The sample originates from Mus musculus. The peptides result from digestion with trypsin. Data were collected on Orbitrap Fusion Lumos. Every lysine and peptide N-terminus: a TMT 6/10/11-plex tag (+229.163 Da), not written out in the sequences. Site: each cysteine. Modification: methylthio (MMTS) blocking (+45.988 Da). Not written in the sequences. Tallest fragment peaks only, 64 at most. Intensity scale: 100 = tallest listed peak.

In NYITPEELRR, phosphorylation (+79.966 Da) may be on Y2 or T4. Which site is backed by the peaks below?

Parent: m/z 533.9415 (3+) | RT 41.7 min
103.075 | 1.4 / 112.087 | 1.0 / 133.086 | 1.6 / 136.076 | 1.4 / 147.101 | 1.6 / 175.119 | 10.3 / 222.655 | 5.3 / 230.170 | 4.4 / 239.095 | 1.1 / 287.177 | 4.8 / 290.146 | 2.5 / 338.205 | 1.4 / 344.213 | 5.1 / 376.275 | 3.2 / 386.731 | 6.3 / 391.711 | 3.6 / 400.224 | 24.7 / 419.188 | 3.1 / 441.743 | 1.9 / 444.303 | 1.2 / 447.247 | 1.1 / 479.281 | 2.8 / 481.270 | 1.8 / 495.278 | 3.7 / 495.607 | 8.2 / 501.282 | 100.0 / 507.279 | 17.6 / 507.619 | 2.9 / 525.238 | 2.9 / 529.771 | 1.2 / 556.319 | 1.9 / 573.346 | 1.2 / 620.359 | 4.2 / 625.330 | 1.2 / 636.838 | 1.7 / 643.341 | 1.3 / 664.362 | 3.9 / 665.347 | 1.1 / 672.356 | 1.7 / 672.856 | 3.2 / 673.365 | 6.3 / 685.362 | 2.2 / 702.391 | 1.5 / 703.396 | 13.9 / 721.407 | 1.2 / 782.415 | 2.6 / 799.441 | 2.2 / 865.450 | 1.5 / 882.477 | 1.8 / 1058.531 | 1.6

Modification site T4, peptide NYIT[Phospho]PEELRR. On the basis of b2+ at 507.279 and b3+ at 620.359, the site that fits is T4, not Y2.

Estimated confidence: high
Fragment matches: {"imm R-NH3": 112.087, "imm Y": 136.076, "y1+": 175.119, "y3++": 222.655, "cleaved tag": 230.170, "y4++": 287.177, "b1+": 344.213, "y6-NH3++": 391.711, "y6++": 400.224, "y7-H3PO4++": 441.743, "y3+": 444.303, "a2+": 479.281, "p-H3PO4+++": 501.282, "b2+": 507.279, "y4-NH3+": 556.319, "y4+": 573.346, "b3+": 620.359, "int(PEELR)": 625.330, "b9-H3PO4++": 664.362, "y5-NH3+": 685.362, "y5+": 702.391, "b4-H3PO4+": 703.396, "y6-NH3+": 782.415, "y6+": 799.441, "y7-H3PO4+": 882.477, "b7-H3PO4+": 1058.531}